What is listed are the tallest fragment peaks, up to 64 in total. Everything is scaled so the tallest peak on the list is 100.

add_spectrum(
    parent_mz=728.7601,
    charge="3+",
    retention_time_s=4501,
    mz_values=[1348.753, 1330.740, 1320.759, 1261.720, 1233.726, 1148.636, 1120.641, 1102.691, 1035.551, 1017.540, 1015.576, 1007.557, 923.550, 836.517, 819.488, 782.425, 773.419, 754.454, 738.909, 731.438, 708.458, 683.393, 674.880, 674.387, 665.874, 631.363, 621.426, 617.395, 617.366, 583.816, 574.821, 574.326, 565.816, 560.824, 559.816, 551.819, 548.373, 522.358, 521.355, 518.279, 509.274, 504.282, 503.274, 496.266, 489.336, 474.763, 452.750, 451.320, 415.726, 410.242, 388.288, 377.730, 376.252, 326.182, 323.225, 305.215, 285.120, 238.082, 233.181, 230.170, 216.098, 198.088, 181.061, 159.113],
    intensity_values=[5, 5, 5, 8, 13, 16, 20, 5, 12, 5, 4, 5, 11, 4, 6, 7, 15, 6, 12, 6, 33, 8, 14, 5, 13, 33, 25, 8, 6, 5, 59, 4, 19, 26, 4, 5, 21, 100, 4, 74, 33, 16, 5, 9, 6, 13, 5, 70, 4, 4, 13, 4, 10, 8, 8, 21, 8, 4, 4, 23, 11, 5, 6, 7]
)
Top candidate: [TMTpro]-RGNNTTSLLSQSVAK[TMTpro]
Match confidence: 99%
Other contenders: nothing close
Modifications: a TMTpro tag on the N-terminus and a TMTpro tag on K15
Precursor error: +3.0 ppm
Cleavages seen: 9 of 14
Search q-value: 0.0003
From protein: Cytochrome b-c1 complex subunit 2, mitochondrial (Uqcrc2, Q9DB77)
Location: 301-315
Matched peaks: 198.09 is int. NT-H2O, 216.10 is int. NT, 305.22 is tag ion, 415.73 is b5-NH3++, 451.32 is y1+, 474.76 is b6++, 509.27 is b7-H2O++, 518.28 is b7++, 522.36 is y2+, 565.82 is b8-H2O++, 574.82 is b8++, 621.43 is y3+, 631.36 is b9++, 665.87 is b10-H2O++, 674.88 is b10++, 708.46 is y4+, 738.91 is b11++, 773.42 is b12-H2O++, 782.43 is b12++, 819.49 is y5-NH3+, 836.52 is y5+, 923.55 is y6+, 1007.56 is a7+, 1017.54 is b7-H2O+, 1035.55 is b7+, 1120.64 is a8+, 1148.64 is b8+, 1233.73 is a9+, 1261.72 is b9+, 1320.76 is a10+, 1330.74 is b10-H2O+, 1348.75 is b10+

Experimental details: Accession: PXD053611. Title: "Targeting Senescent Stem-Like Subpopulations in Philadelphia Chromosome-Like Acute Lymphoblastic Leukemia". The sample derives from Mus musculus. Proteolysis was carried out with trypsin. Instrument = Q Exactive HF; fragmentation = HCD.